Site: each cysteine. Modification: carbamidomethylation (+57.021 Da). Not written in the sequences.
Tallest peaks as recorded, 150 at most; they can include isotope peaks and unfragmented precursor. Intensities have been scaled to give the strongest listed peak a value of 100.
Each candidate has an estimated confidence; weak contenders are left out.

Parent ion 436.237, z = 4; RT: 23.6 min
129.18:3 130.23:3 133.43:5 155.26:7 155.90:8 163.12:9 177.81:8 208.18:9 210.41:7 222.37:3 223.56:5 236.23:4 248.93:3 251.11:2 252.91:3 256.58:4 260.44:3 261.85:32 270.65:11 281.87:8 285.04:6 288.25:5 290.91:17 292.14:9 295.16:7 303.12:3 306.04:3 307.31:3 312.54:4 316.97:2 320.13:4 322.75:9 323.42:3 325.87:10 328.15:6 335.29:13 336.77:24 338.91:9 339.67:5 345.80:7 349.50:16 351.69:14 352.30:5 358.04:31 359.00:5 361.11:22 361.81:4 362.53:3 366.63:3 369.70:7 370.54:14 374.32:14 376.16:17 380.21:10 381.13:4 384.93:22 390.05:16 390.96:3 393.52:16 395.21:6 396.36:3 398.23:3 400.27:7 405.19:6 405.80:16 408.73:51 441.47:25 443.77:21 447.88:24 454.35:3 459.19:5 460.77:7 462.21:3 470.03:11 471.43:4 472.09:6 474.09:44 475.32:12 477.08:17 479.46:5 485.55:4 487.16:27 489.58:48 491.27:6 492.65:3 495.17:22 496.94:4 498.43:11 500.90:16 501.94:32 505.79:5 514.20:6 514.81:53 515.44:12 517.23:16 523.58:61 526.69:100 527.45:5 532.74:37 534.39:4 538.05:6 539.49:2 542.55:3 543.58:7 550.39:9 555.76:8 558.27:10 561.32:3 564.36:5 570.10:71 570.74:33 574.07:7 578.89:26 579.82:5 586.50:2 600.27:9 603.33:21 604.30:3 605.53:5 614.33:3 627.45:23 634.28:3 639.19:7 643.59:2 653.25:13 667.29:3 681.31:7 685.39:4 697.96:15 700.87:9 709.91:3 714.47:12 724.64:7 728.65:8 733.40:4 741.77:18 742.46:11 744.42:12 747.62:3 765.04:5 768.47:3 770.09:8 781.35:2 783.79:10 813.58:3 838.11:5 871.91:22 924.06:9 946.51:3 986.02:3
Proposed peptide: KRM(ox)GPGAASGGERPNLK (near certain, 98%)
Calculated mass: 1740.9053 Da
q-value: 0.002
Assigned peaks:
358.04 → b7(2+)
374.32 → y3
393.52 → b8(2+)
514.81 → y10(2+)
532.74 → b16(3+)
550.39 → y11(2+)
558.27 → b12(2+) or a5
578.89 → y12(2+)
627.45 → y5 or y13(2+)
714.47 → b7
741.77 → b15(2+)
813.58 → y7

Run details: The sample was prepared from Mus musculus. Conditions of this sample: material: heart ventricle lysate. Protein digestion was performed with trypsin. The peptide ions were fragmented by CID; the mass spectrometer was LTQ Orbitrap Discovery. MS2 resolution: low (0.5 m/z tolerance).